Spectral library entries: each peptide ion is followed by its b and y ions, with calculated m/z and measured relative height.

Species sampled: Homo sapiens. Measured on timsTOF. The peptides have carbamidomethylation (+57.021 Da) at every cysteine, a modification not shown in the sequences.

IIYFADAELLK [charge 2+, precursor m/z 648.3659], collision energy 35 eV
-----
- 227.175 (47) "b2"
- 373.281 (37) "y3"
- 390.239 (37) "b3"
- 502.324 (48) "y4"
- 573.361 (49) "y5"
- 688.388 (77) "y6"
- 723.371 (17) "b6"
- 759.425 (98) "y7"
- 794.408 (14) "b7"
- 906.493 (70) "y8"
- 923.451 (45) "b8"
- 1069.556 (100) "y9"
- 1182.641 (56) "y10"
-----

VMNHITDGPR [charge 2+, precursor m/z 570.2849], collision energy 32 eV
-----
- 329.193 (55) "y3"
- 345.159 (72) "b3"
- 444.220 (100) "y4"
- 482.218 (31) "b4"
- 545.268 (64) "y5"
- 595.302 (38) "b5"
- 658.352 (51) "y6"
- 696.350 (40) "b6"
- 795.411 (56) "y7"
- 811.377 (47) "b7"
- 868.398 (31) "b8"
- 909.454 (40) "y8"
- 1040.494 (36) "y9"
-----

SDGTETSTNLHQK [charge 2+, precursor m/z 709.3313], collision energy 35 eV
-----
- 203.066 (23) "b2"
- 260.088 (21) "b3"
- 275.171 (18) "y2"
- 361.135 (32) "b4"
- 412.230 (20) "y3"
- 490.178 (39) "b5"
- 525.314 (37) "y4"
- 591.226 (32) "b6"
- 639.357 (30) "y5"
- 678.258 (14) "b7"
- 740.405 (43) "y6"
- 779.305 (11) "b8"
- 827.437 (70) "y7"
- 893.348 (12) "b9"
- 928.485 (100) "y8"
- 1006.432 (19) "b10"
- 1057.527 (17) "y9"
- 1143.491 (22) "b11"
- 1158.575 (10) "y10"
- 1215.596 (7) "y11"
- 1271.550 (15) "b12"
-----

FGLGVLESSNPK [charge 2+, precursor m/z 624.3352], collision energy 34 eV
-----
- 358.208 (64) "y3"
- 445.241 (47) "y4"
- 532.273 (78) "y5"
- 661.315 (64) "y6"
- 774.399 (100) "y7"
- 803.430 (23) "b8"
- 873.468 (75) "y8"
- 930.489 (78) "y9"
- 1043.573 (45) "y10"
-----

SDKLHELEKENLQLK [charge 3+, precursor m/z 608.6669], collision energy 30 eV
-----
- 331.161 (30) "b3"
- 355.677 (65) "b6^2+"
- 388.255 (39) "y3"
- 444.245 (66) "b4"
- 476.740 (47) "b8^2+"
- 501.285 (79) "y8^2+"
- 501.340 (70) "y4"
- 540.788 (68) "b9^2+"
- 557.827 (42) "y9^2+"
- 581.304 (44) "b5"
- 615.382 (52) "y5"
- 690.878 (78) "y11^2+"
- 710.347 (32) "b6"
- 744.425 (46) "y6"
- 747.420 (84) "y12^2+"
- 782.902 (47) "b13^2+"
- 811.467 (50) "y13^2+"
- 823.431 (38) "b7"
- 839.444 (100) "b14^2+"
- 872.520 (57) "y7"
- 952.473 (23) "b8"
- 1001.563 (23) "y8"
-----

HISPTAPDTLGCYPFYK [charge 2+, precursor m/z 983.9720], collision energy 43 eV
-----
- 251.150 (91) "b2"
- 338.182 (66) "b3"
- 536.283 (100) "b5"
- 554.297 (62) "y4"
- 607.320 (53) "b6"
- 717.361 (100) "y5"
- 819.400 (33) "b8"
- 934.413 (65) "y7"
- 1033.531 (42) "b10"
- 1250.583 (99) "b12"
- 1413.647 (42) "b13"
-----

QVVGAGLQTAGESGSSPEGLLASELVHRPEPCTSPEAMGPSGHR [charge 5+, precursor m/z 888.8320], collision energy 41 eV
-----
- 327.203 (44) "b3"
- 455.261 (37) "b5"
- 471.217 (100) "y9^2+"
- 512.283 (51) "b6"
- 553.284 (34) "y5"
- 610.306 (62) "y6"
- 625.367 (36) "b7"
- 741.346 (76) "y7"
- 742.324 (41) "y14^2+"
- 753.425 (45) "b8"
- 854.473 (36) "b9"
- 855.372 (99) "y16^2+"
- 925.510 (21) "b10"
- 933.423 (54) "y17^2+"
- 941.426 (24) "y9"
- 982.532 (26) "b11"
- 1038.479 (27) "y10"
- 1051.486 (80) "y19^2+"
- 1111.574 (26) "b12"
- 1125.511 (24) "y11"
- 1172.550 (68) "y21^2+"
- 1216.066 (57) "y22^2+"
- 1251.584 (33) "y23^2+"
-----

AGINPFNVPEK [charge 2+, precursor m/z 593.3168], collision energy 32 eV
-----
- 242.150 (62) "b3"
- 356.193 (56) "b4"
- 373.208 (100) "y3"
- 453.246 (74) "b5"
- 472.277 (40) "y4"
- 586.320 (53) "y5"
- 600.314 (58) "b6"
- 733.388 (30) "y6"
- 813.425 (46) "b8"
- 830.441 (77) "y7"
- 910.478 (27) "b9"
- 944.484 (57) "y8"
- 1114.589 (64) "y10"
-----

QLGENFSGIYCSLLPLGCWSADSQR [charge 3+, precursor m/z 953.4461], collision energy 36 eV
-----
- 242.150 (38) "b2"
- 390.210 (61) "y3"
- 505.237 (43) "y4"
- 576.274 (32) "y5"
- 638.791 (45) "y11^2+"
- 663.306 (49) "y6"
- 689.325 (58) "b6"
- 695.333 (100) "y12^2+"
- 776.357 (34) "b7"
- 795.391 (55) "y14^2+"
- 849.385 (58) "y7"
- 946.463 (81) "b9"
- 956.938 (49) "y16^2+"
- 1066.437 (59) "y9"
- 1109.526 (36) "b10"
- 1179.521 (56) "y10"
- 1276.574 (89) "y11"
- 1280.583 (29) "y22^2+"
- 1356.589 (40) "b12"
- 1389.658 (34) "y12"
- 1469.673 (21) "b13"
- 1582.757 (25) "b14"
-----

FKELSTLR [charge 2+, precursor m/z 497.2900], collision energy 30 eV
-----
- 276.171 (25) "b2"
- 389.251 (17) "y3"
- 405.213 (27) "b3"
- 476.283 (34) "y4"
- 518.297 (18) "b4"
- 589.367 (67) "y5"
- 605.329 (13) "b5"
- 718.409 (100) "y6"
- 846.504 (12) "y7"
-----

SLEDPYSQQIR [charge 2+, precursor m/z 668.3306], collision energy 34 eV
-----
- 288.203 (34) "y2"
- 330.166 (30) "b3"
- 416.262 (16) "y3"
- 445.193 (69) "b4"
- 542.246 (24) "b5"
- 544.320 (26) "y4"
- 631.352 (53) "y5"
- 705.309 (19) "b6"
- 792.341 (18) "b7"
- 794.416 (24) "y6"
- 891.468 (100) "y7"
- 920.400 (30) "b8"
- 1006.495 (47) "y8"
- 1048.458 (18) "b9"
- 1135.538 (56) "y9"
-----

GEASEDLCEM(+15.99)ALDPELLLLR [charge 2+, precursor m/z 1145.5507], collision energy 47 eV
-----
- 288.203 (83) "y2"
- 401.287 (64) "y3"
- 514.371 (94) "y4"
- 589.210 (36) "b6"
- 627.455 (72) "y5"
- 702.294 (54) "b7"
- 853.551 (58) "y7"
- 862.325 (93) "b8"
- 968.578 (27) "y8"
- 991.367 (88) "b9"
- 1138.403 (100) "b10"
- 1152.699 (70) "y10"
- 1209.440 (35) "b11"
- 1299.734 (49) "y11"
- 1322.524 (45) "b12"
- 1428.777 (46) "y12"
- 1437.551 (37) "b13"
-----

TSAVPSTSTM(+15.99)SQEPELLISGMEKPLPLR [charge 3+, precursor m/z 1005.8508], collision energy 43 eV
-----
- 260.124 (56) "b3"
- 359.193 (100) "b4"
- 456.245 (23) "b5"
- 595.393 (38) "y5"
- 644.325 (64) "b7"
- 677.400 (64) "y12^2+"
- 731.357 (21) "b8"
- 832.405 (25) "b9"
- 852.530 (38) "y7"
- 1127.624 (81) "y10"
- 1186.614 (43) "y21^2+"
- 1194.531 (19) "b12"
- 1280.653 (51) "y23^2+"
- 1329.180 (36) "y24^2+"
-----